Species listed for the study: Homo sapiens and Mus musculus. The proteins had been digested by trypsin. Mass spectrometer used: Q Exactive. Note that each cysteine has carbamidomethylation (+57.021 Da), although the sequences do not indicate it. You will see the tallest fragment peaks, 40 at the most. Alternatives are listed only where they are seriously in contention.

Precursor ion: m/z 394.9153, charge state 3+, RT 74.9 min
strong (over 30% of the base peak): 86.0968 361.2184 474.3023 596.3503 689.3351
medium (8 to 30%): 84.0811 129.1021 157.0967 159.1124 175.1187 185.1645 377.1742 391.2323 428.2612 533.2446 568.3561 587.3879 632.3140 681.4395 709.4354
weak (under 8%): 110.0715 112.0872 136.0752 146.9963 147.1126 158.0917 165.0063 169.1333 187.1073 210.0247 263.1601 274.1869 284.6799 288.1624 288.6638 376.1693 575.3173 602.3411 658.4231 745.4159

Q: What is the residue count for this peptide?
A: The peptide is 11 residues long.

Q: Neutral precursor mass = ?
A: With 1.00728 as the proton mass, (m/z − 1.00728) × 3 = 1181.724 Da.

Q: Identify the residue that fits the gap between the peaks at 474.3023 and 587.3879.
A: Difference 113.0856, in line with leucine or isoleucine (L/I) (residue mass 113.0841).

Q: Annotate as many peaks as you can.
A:
175.12	y(1) +R
274.19	y(2) +V
361.22	y(3) +S
474.30	y(4) +L
587.39	y(5) +L
658.42	y(6) +A
428.26	b(4)
263.16	b(5)++ +P
596.35	b(6) +A
709.44	b(7) +L
158.09	y(1)-NH3
568.36	a(6)
681.44	a(7)
159.11	int. SV-CO
187.11	int. SV
86.10	L/I immonium
112.09	R-NH3 immonium

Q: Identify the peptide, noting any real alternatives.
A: LRTGPALLSVR
Match confidence: 0.99

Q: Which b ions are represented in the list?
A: b4, b5, b6 and b7.

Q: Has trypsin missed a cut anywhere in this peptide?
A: Yes: after R2 (1 in all).